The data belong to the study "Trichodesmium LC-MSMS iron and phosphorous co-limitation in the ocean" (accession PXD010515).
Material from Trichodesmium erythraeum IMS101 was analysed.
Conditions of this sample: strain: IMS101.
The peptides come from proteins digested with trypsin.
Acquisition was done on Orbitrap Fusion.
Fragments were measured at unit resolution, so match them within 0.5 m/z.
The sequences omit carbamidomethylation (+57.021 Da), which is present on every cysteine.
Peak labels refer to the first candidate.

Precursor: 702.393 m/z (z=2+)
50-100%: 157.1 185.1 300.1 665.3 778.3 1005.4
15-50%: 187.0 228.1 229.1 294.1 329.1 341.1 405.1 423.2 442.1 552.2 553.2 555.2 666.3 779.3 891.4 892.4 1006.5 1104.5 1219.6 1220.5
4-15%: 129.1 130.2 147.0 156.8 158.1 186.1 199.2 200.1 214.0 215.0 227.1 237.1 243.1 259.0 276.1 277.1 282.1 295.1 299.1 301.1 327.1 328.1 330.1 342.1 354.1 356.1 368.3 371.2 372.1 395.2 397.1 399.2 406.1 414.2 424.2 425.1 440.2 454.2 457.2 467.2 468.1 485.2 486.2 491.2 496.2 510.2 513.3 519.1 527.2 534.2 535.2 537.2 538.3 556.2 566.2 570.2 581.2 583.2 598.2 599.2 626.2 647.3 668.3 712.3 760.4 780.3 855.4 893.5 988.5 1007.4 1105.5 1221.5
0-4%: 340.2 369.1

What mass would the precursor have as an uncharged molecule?
That works out to 1402.771 Da: (m/z − 1.00728) × 2.

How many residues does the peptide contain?
Residue count: 12.

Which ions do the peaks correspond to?
129.1 = y1-H2O; 147.0 = y1; 157.1 = a2; 185.1 = b2; 276.1 = y2-H2O; 282.1 = b3-H2O; 294.1 = y2; 300.1 = b3; 371.2 = a4; 399.2 = b4; 405.1 = y3-H2O; 423.2 = y3; 424.2 = y3 M+1; 485.2 = a5; 496.2 = b5-NH3; 513.3 = b5; 534.2 = y4-H2O; 552.2 = y4; 553.2 = y4 M+1; 598.2 = a6; 626.2 = b6; 647.3 = y5-H2O; 665.3 = y5; 666.3 = y5 M+1; 760.4 = y6-H2O; 778.3 = y6; 779.3 = y6 M+1; 891.4 = y7; 892.4 = y7 M+1; 988.5 = y8-NH3; 1005.4 = y8; 1006.5 = y8 M+1; 1104.5 = y9; 1105.5 = y9 M+1; 1219.6 = y10; 1220.5 = y10 M+1

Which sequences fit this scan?
ALDVNLLLEEFK (high, 99%)

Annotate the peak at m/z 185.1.
It is b2 at m/z 185.1: the first 2 residues (AL), charge 1+.

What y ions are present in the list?
y1, y2, y3, y4, y5, y6, y7, y8, y9 and y10.